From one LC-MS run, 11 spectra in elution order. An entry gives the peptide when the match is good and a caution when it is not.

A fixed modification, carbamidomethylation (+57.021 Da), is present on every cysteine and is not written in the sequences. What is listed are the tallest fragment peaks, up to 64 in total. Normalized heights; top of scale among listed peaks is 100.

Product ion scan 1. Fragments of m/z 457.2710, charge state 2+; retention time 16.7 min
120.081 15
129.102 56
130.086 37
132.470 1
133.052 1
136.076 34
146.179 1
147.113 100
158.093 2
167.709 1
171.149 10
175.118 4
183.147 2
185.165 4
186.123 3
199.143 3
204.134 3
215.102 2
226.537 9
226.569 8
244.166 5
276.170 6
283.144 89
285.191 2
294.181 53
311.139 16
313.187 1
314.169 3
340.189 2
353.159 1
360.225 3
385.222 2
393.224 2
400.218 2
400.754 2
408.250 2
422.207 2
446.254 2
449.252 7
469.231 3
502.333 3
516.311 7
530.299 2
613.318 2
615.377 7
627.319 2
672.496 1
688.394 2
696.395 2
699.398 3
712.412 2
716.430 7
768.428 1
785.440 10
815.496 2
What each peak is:
147.113  y1
446.254  y4
688.394  y6
785.440  y7
393.224  y7^2
696.395  b6
129.102  y1-H2O
130.086  y1-NH3
340.189  b6-NH3^2
469.231  PLEE internal
Likeliest peptide: KPLEEVAK (likely, 70%); or something unlisted (unlikely, 30%)

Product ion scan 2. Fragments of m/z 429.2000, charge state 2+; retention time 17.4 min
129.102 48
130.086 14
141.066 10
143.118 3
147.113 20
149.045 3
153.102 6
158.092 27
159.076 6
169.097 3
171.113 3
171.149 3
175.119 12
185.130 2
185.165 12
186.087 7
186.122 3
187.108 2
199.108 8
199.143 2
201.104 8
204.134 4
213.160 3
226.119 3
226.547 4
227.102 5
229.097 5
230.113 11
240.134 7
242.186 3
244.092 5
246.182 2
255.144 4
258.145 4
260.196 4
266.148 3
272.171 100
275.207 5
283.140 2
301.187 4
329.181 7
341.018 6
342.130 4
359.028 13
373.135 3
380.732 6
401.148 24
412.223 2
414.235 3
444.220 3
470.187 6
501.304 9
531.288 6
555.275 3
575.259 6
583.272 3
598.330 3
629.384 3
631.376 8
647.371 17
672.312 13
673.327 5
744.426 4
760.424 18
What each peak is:
175.119  y1
272.171  y2
444.220  y4
575.259  y5
672.312  y6
186.087  b2
283.140  b3
158.092  a2
255.144  a3
401.148  PMGD internal
Likeliest peptide: NAPMGDPR (likely, 70%); or something unlisted (unlikely, 30%)

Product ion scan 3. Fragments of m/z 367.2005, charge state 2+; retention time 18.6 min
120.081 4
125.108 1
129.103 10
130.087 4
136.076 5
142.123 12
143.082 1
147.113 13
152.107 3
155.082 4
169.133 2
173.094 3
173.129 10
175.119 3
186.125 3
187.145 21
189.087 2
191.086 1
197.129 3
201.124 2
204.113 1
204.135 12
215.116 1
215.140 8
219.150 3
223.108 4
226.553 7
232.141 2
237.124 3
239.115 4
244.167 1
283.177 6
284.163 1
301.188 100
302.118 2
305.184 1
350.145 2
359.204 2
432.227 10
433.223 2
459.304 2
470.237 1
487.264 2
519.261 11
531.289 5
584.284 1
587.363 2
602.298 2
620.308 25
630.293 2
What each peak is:
147.113  y1
204.135  y2
301.188  y3
432.227  y4
519.261  y5
620.308  y6
215.140  b2
129.103  y1-H2O
130.087  y1-NH3
186.125  y2-H2O
283.177  y3-H2O
602.298  y6-H2O
197.129  b2-H2O
284.163  b3-H2O
187.145  a2
155.082  PG internal
189.087  TS internal
Likeliest peptide: ITSMPGK (confident, 98%)

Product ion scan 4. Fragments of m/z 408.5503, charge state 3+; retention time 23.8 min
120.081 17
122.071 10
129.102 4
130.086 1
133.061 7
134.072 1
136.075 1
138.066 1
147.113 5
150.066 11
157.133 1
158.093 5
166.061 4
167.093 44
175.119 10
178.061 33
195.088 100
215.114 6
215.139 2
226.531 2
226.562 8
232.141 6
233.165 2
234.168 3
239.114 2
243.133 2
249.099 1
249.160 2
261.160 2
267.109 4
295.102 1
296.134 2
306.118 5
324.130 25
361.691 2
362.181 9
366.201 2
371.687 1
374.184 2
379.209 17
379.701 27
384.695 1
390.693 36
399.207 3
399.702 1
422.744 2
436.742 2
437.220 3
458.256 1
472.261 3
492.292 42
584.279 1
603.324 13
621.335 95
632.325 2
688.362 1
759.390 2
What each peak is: none made
Likeliest peptide: unknown

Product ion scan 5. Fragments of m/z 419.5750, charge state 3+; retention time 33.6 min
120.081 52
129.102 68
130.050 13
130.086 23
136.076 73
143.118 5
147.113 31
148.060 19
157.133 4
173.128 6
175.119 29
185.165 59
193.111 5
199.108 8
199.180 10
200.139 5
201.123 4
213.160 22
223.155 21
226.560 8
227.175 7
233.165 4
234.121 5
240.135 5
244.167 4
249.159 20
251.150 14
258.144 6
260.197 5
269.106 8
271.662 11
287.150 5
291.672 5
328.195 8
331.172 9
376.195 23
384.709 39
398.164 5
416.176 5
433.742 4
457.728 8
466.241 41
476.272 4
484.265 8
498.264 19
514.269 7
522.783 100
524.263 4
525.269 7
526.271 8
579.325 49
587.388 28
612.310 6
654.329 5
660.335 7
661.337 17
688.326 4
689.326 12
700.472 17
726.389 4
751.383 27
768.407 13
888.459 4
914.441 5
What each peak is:
175.119  y1
271.662  y4^2
768.407  y6
384.709  y6^2
466.241  y7^2
522.783  y8^2
579.325  y9^2
213.160  b2
654.329  y5-NH3
751.383  y6-NH3
376.195  y6-NH3^2
914.441  y7-NH3
457.728  y7-NH3^2
514.269  y8-NH3^2
476.272  b8-NH3^2
185.165  a2
199.180  LL-CO internal
227.175  LL internal
136.076  imm Y
Likeliest peptide: VLLYPERPNR (confident, 98%)

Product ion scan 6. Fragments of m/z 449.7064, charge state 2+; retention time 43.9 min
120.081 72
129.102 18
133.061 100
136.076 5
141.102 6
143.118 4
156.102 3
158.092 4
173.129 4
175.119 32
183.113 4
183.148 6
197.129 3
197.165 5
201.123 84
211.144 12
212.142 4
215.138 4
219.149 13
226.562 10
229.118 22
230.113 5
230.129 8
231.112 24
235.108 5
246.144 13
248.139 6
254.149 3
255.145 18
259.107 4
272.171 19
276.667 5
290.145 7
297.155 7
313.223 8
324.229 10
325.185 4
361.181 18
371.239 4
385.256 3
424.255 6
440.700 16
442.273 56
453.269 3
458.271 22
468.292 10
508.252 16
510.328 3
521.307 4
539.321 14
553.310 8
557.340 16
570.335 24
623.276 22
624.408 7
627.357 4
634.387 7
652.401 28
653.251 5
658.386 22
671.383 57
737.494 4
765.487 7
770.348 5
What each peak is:
175.119  y1
290.145  y2
361.181  y3
508.252  y4
623.276  y5
770.348  y6
158.092  y1-NH3
259.107  b2-NH3
248.139  a2
440.700  prec-H2O^2
120.081  imm F
Likeliest peptide: QFDFADR (probable, 95%)
Probably mixed in: AGLTVSVPR/2 at m/z 450.27, with y2 272.171, y3 371.239, y4 458.271, y5 557.340, y6 658.386

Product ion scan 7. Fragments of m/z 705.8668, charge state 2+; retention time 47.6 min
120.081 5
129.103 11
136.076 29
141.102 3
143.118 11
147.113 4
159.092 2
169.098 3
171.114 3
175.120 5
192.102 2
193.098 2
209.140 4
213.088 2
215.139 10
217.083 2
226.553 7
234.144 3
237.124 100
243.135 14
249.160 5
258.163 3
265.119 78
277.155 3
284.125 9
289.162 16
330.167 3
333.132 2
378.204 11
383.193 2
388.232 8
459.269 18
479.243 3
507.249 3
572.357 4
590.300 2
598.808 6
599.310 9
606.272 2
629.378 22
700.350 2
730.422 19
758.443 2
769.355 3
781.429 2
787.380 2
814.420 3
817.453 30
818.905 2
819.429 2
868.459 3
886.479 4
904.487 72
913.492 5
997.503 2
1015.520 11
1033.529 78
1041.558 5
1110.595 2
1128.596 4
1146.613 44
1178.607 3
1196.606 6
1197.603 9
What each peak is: none made
Likeliest peptide: unidentified

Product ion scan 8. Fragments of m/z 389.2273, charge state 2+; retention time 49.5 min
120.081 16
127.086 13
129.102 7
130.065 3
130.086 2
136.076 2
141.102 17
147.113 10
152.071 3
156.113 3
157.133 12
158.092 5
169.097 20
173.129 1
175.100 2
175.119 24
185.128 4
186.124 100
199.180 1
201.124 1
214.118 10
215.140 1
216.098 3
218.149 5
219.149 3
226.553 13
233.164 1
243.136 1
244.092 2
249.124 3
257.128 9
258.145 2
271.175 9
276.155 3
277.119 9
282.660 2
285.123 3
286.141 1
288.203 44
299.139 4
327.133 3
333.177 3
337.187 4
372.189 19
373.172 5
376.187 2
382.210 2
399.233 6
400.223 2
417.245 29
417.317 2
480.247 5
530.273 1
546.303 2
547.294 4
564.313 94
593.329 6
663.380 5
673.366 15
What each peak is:
147.113  y1
218.149  y2
333.177  y3
480.247  y4
593.329  y5
185.128  b2
129.102  y1-H2O
130.086  y1-NH3
201.124  y2-NH3
157.133  a2
120.081  imm F
Likeliest peptide: ALIFDAK (probable, 85%); or something unlisted (unlikely, 15%)

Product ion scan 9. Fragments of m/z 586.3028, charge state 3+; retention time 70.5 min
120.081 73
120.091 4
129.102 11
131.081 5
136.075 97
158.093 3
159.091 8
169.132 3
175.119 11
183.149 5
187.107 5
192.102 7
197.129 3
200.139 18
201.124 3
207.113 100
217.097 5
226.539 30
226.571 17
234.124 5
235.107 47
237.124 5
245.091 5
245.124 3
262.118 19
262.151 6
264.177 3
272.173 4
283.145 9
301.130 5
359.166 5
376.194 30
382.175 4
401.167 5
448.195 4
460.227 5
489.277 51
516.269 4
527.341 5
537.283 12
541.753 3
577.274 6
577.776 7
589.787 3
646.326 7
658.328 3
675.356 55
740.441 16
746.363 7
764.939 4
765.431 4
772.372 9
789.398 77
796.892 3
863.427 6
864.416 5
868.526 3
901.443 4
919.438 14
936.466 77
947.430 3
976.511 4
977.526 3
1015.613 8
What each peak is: none made
Likeliest peptide: unassigned
Some peaks fit a peptide that may have been co-isolated: AYFNWINSR/2 at m/z 585.79, with y1 175.119, b2 235.107, y2 262.151, y3 376.194, b3 382.175, y4 489.277, y5 675.356, y6 789.398, y7 936.466

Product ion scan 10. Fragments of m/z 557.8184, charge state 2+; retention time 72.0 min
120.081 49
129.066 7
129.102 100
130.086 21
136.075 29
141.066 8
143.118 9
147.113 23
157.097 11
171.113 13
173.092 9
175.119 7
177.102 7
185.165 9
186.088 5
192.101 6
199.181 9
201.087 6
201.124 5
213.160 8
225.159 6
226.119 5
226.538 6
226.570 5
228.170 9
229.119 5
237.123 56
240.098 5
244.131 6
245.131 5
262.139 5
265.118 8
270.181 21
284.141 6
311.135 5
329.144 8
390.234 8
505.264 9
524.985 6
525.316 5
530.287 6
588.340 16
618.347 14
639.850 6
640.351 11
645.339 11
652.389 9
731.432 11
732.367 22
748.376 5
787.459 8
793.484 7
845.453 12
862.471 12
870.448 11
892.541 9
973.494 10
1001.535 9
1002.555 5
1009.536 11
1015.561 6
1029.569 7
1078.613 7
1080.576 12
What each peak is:
175.119  y1
645.339  y5
732.367  y6
845.453  y7
1015.561  y9
157.097  b2
270.181  b3
129.102  a2
Likeliest peptide: VGLISPEMLR (probable, 90%)

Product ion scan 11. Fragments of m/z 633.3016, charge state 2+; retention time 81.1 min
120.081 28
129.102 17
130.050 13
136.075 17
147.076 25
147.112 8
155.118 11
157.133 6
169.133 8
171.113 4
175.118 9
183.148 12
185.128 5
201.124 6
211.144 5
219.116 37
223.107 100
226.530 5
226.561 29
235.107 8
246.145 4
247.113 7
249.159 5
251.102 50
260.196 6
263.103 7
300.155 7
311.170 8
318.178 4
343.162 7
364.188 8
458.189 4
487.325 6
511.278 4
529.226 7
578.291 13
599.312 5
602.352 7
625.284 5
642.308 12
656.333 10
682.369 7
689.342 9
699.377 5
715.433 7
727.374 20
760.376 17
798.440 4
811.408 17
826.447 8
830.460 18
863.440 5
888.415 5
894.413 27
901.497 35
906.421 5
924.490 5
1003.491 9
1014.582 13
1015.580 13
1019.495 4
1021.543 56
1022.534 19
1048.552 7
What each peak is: none made
Likeliest peptide: none found
Some peaks fit a peptide that may have been co-isolated: SYIADIDNIIK/2 at m/z 632.85, with y1 147.112, b2 251.102, y2 260.196, b3 364.188, y4 487.325, y5 602.352, y6 715.433, y7 830.460, y8 901.497, y9 1014.582

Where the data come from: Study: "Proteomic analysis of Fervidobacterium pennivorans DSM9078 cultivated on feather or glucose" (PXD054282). Organism(s): Fervidobacterium pennivorans DSM 9078. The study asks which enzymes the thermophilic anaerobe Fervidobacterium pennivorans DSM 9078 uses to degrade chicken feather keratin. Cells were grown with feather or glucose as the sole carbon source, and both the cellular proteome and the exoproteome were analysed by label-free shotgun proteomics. Enzymatic digestion was performed using trypsin. Spectrometer: Orbitrap Exploris 480.